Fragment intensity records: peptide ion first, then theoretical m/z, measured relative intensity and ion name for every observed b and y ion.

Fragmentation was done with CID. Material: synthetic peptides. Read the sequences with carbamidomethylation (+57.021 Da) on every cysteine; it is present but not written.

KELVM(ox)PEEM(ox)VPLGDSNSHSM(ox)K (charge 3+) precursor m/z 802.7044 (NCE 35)
258.14 <61> = b2
294.15 <40> = y2
303.14 <14> = y5^2
309.17 <8> = b5^2
360.16 <22> = y6^2
371.23 <50> = b3
381.18 <56> = y3
422.22 <15> = b7^2
461.19 <40> = y8^2
470.30 <160> = b4
489.70 <64> = y9^2
518.24 <47> = y4
546.24 <76> = y10^2
560.26 <208> = b9^2
594.77 <999> = y11^2
605.27 <76> = y5
609.79 <119> = b10^2
617.33 <310> = b5
644.30 <142> = y12^2
658.32 <103> = b11^2
714.39 <71> = b6
714.86 <133> = b12^2
719.31 <115> = y6
743.37 <70> = b13^2
782.34 <360> = y14^2
806.35 <33> = y7
843.43 <127> = b7
844.40 <62> = b15^2
895.39 <422> = y16^2
901.42 <84> = b16^2
921.37 <137> = y8
944.94 <120> = b17^2
968.91 <179> = y17^2
972.47 <108> = b8
978.39 <432> = y9
1013.47 <127> = b18^2
1056.98 <72> = b19^2
1074.98 <87> = y19^2
1091.48 <129> = y10
1119.51 <420> = b9
1139.51 <264> = y20^2
1188.53 <829> = y11
1218.57 <551> = b10
1287.60 <14> = y12
1315.63 <16> = b11
1428.71 <61> = b12
1434.64 <2> = y13
1485.73 <2> = b13
1563.68 <3> = y14
1600.76 <28> = b14

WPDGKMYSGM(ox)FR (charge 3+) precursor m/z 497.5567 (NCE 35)
175.12 <19> = y1
235.12 <4> = y3^2
263.63 <8> = y4^2
284.14 <39> = b2
307.14 <6> = y5^2
322.19 <93> = y2
358.17 <3> = b6^2
399.17 <11> = b3
439.70 <107> = b7^2
454.19 <78> = y7^2
456.19 <33> = b4
469.22 <145> = y3
483.21 <160> = b8^2
518.24 <28> = y8^2
526.24 <16> = y4
546.75 <380> = y9^2
584.28 <50> = b5
585.24 <21> = b10^2
604.27 <483> = y10^2
613.28 <33> = y5
652.79 <999> = y11^2
658.78 <15> = b11^2
715.32 <49> = b6
776.34 <5> = y6
878.39 <22> = b7
907.38 <49> = y7
965.42 <3> = b8
1022.44 <11> = b9
1035.47 <1> = y8

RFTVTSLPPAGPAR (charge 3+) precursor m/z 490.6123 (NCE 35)
152.59 <1> = b2^2
172.11 <1> = y3^2
175.12 <8> = y1
203.12 <1> = b3^2
236.14 <4> = y5^2
246.16 <8> = y2
284.66 <7> = y6^2
303.17 <8> = b5^2
304.18 <10> = b2
333.19 <999> = y7^2
343.21 <13> = y3
346.69 <5> = b6^2
389.73 <40> = y8^2
400.23 <25> = y4
403.23 <175> = b7^2
405.22 <3> = b3
433.25 <9> = y9^2
451.76 <141> = b8^2
471.27 <18> = y5
483.77 <13> = y10^2
500.28 <10> = b9^2
504.29 <4> = b4
533.31 <3> = y11^2
535.80 <22> = b10^2
564.31 <16> = b11^2
568.32 <102> = y6
583.83 <1> = y12^2
605.34 <23> = b5
612.84 <23> = b12^2
648.36 <39> = b13^2
657.36 <2> = y13^2
665.37 <297> = y7
692.37 <49> = b6
778.46 <2> = y8
805.46 <399> = b7
865.49 <3> = y9
902.51 <1> = b8
1070.60 <1> = b10

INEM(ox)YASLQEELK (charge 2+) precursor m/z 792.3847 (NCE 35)
228.13 <12> = b2
260.20 <81> = y2
357.18 <71> = b3
389.24 <81> = y3
459.25 <7> = y8^2
504.21 <127> = b4
518.28 <344> = y4
540.78 <16> = y9^2
614.30 <65> = y10^2
646.34 <939> = y5
667.28 <241> = b5
678.82 <378> = y11^2
735.84 <331> = y12^2
738.31 <274> = b6
759.42 <507> = y6
825.34 <128> = b7
846.46 <999> = y7
917.49 <873> = y8
938.43 <294> = b8
1066.49 <175> = b9
1080.56 <676> = y9
1195.53 <121> = b10
1227.59 <319> = y10
1324.57 <148> = b11
1356.64 <276> = y11
1437.66 <182> = b12
1470.68 <14> = y12

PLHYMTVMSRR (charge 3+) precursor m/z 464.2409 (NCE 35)
166.11 <1> = y2^2
174.61 <1> = b3^2
175.12 <13> = y1
209.63 <2> = y3^2
211.14 <37> = b2
256.14 <1> = b4^2
275.15 <6> = y4^2
324.68 <5> = y5^2
331.22 <3> = y2
348.20 <29> = b3
372.18 <7> = b6^2
375.21 <15> = y6^2
418.25 <12> = y3
440.73 <44> = y7^2
487.24 <30> = b8^2
511.27 <10> = b4
522.26 <229> = y8^2
549.29 <11> = y4
590.79 <999> = y9^2
608.80 <20> = b10^2
642.31 <6> = b5
647.33 <174> = y10^2
648.36 <28> = y5
743.35 <5> = b6
749.41 <2> = y6
842.42 <3> = b7
880.45 <2> = y7
973.46 <1> = b8
1043.51 <1> = y8
1060.50 <1> = b9

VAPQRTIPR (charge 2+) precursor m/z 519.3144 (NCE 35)
171.11 <45> = b2
175.12 <113> = y1
268.17 <10> = b3
272.17 <222> = y2
276.67 <9> = b5^2
321.71 <25> = y5^2
327.19 <5> = b6^2
385.26 <96> = y3
385.74 <96> = y6^2
396.22 <35> = b4
434.26 <999> = y7^2
469.78 <273> = y8^2
486.30 <282> = y4
552.33 <99> = b5
642.40 <20> = y5
653.37 <79> = b6
766.46 <358> = b7
770.46 <12> = y6
863.51 <111> = b8
867.52 <85> = y7
938.55 <4> = y8

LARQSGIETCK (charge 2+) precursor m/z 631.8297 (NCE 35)
185.13 <5> = b2
307.14 <286> = y2
307.17 <286> = b6^2
341.23 <134> = b3
354.17 <6> = y6^2
408.19 <887> = y3
469.29 <236> = b4
478.76 <76> = b9^2
537.23 <247> = y4
539.77 <96> = y9^2
556.32 <162> = b5
558.78 <86> = b10^2
575.29 <250> = y10^2
613.34 <361> = b6
650.32 <38> = y5
707.34 <107> = y6
726.43 <527> = b7
794.37 <125> = y7
855.47 <999> = b8
922.43 <56> = y8
956.52 <474> = b9
1116.55 <282> = b10
1149.57 <5> = y10

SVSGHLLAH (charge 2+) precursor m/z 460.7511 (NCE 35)
156.08 <180> = y1
187.11 <145> = b2
227.11 <64> = y2
227.14 <64> = y4^2
274.14 <27> = b3
295.67 <113> = y5^2
324.18 <60> = y6^2
331.16 <5> = b4
340.20 <75> = y3
347.70 <3> = b7^2
367.70 <999> = y7^2
417.24 <90> = y8^2
453.28 <100> = y4
468.22 <21> = b5
581.30 <55> = b6
590.34 <106> = y5
647.36 <113> = y6
694.39 <78> = b7
734.39 <783> = y7
765.43 <275> = b8
833.46 <1> = y8